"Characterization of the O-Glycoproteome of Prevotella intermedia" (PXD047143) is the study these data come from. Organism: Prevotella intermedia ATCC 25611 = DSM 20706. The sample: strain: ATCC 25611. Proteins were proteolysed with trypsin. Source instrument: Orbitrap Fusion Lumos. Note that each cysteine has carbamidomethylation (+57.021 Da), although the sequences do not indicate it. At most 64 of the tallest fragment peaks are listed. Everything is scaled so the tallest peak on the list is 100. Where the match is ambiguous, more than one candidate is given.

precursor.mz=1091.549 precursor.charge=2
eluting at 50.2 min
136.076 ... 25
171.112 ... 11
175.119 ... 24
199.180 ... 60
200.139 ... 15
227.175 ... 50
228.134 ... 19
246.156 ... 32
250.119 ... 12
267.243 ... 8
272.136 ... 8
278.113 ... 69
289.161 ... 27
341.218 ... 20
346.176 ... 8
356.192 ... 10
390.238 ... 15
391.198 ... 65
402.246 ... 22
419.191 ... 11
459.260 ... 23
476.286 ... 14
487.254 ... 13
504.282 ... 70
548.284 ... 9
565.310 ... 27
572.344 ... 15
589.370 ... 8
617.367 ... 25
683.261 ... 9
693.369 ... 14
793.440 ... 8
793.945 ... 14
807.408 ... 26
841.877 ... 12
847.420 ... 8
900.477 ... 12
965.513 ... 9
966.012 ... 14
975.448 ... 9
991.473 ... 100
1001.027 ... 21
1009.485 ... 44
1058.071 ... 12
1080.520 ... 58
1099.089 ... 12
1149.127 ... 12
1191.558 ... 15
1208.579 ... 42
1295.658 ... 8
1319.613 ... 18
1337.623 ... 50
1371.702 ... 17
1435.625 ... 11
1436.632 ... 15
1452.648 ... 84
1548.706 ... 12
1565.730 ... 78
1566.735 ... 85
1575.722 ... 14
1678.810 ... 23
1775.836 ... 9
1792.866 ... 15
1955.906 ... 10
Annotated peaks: 1566.735 is y12 13C | 1452.648 is y11 | 1565.730 is y12 | 504.282 is b4 | 278.113 is int YN | 391.198 is int IYN | 199.180 is a2 | 1080.520 is y8 | 227.175 is b2 | 1337.623 is y10 | 1009.485 is y7 | 1208.579 is y9 | 289.161 is y2 | 565.310 is y4 | 807.408 is y6 | 617.367 is b5 | 136.076 is imm Y | 175.119 is y1 | 1678.810 is y13 | 402.246 is y3 | 341.218 is int NIL | 228.134 is int NI | 1319.613 is y10-H2O | 1436.632 is y11-NH3 13C | 1191.558 is y9-NH3 | 1792.866 is y14 | 200.139 is int NI-CO | 390.238 is b3 | 476.286 is a4 | 693.369 is y5 | 487.254 is b4-NH3 | 1548.706 is y12-NH3 | 250.119 is int YN-CO | 1435.625 is y11-NH3 | 1955.906 is y15 | 1775.836 is y14-NH3 | 548.284 is y4-NH3 | 589.370 is a5 | 272.136 is y2-NH3
Peptide: IIYNILDEQAW(ox)NQYLNR - 90%
Chemical formula: C99H148N26O30 | Calculated monoisotopic mass: 2181.0855 Da | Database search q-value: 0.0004 | Order taken from the database: none